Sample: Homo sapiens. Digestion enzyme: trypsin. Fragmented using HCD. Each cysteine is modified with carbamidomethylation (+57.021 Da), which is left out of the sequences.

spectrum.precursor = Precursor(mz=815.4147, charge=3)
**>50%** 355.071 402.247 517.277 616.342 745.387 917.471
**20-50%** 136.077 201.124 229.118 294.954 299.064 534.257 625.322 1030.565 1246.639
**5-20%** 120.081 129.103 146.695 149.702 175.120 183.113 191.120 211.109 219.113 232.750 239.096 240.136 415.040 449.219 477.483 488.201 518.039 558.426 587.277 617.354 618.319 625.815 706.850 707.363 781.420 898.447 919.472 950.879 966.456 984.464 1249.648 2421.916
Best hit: EVVDGSPAAASTISEITAEVN[+0.9840]NLR 85%
PTMs: deamidation on N21
Intensity explained: 49%
Bond coverage: 11 of 23
Residues the ladder does not order: E1-V2, V3-S6, P7-S11, T12-I13, S14-E15, T17-A18, N22-L23
Explained peaks: 917.47 = y8, 745.39 = y6, 402.25 = y3, 616.34 = y5, 517.28 = y4, 1246.64 = y11, 201.12 = a2, 1030.57 = y9, 229.12 = b2, 587.28 = b6, 175.12 = y1, 984.46 = b11, 966.46 = b11-H2O, 240.14 = internal PAA, 211.11 = b2-H2O